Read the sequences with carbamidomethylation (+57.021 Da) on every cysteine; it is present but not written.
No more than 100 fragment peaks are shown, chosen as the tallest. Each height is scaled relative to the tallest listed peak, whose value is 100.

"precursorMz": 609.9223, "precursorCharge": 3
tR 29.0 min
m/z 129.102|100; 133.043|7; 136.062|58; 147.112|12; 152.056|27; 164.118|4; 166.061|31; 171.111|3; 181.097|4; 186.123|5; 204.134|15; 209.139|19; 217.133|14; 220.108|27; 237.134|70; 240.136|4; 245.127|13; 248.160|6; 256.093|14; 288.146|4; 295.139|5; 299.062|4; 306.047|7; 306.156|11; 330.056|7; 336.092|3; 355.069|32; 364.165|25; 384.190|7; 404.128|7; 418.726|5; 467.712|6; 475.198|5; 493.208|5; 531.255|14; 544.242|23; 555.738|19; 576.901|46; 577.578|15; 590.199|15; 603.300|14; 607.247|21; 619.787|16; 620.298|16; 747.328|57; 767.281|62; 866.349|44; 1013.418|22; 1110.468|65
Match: VHS[Phospho]GEKPFVCNECGK
Probability: 99%
Lower-ranked matches: none
Mods: phosphorylation on S3
Molecular formula: C73H115N22O27PS2
Precursor error: -1.7 ppm
Bond coverage: 12 of 14
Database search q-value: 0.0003
Source protein: Zinc finger protein 460 (ZNF460, Q14592)
Observed mass: 1826.745 Da
Residues whose order the peaks leave open: S3-E5
Labelled peaks: 147.11 (y1); 204.13 (y2); 364.17 (y3); 493.21 (y4); 607.25 (y5); 767.28 (y6); 866.35 (y7); 1013.42 (y8); 1110.47 (y9); 555.74 (y9++); 619.79 (y10++); 576.90 (y14+++); 237.13 (b2); 590.20 (b5); 129.10 (y1-H2O); 186.12 (y2-H2O); 475.20 (y4-H2O); 747.33 (y13-H3PO4++); 306.16 (b3-H3PO4); 209.14 (a2); 217.13 (internal PF-CO); 245.13 (internal PF); 133.04 (imm(C(cam)))

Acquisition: Material from Homo sapiens was analysed. Conditions of this sample: material: cancer cell line. The peptides come from proteins digested with trypsin. Data acquired on Q Exactive Plus.